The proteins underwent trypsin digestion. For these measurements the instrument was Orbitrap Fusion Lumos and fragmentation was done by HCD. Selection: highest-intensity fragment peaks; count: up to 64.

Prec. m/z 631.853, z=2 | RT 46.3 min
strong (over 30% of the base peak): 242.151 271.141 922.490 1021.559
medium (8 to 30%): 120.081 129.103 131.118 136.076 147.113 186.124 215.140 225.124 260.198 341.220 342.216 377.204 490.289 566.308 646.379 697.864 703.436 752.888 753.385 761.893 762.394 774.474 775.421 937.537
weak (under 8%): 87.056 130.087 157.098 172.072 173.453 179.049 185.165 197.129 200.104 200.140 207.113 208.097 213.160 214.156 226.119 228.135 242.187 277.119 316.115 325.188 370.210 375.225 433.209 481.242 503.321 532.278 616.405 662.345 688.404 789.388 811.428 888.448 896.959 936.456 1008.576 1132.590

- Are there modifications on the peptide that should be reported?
  No, nothing to report.

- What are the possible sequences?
  IQVFEGVITEK 99%

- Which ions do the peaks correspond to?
  120.081 [imm F], 129.103 [y(1)-18], 130.087 [y(1)-17], 147.113 [y(1)], 157.098 [internal-GV], 185.165 [internal-VI-28], 197.129 [internal-IT-18], 200.140 [internal-QV-28], 213.160 [internal-VI], 214.156 [a(2)], 215.140 [internal-IT], 225.124 [b(2)-17], 228.135 [internal-QV], 242.151 [b(2)], 277.119 [internal-FE], 341.220 [b(3)], 377.204 [y(3)], 433.209 [internal-VFEG], 490.289 [y(4)], 566.308 [y(10)-18^2], 646.379 [y(6)], 775.421 [y(7)], 922.490 [y(8)], 1021.559 [y(9)], 1132.590 [y(10)-17]

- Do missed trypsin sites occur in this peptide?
  The peptide contains none.

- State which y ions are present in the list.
  y1, y3, y4, y6, y7, y8 and y9.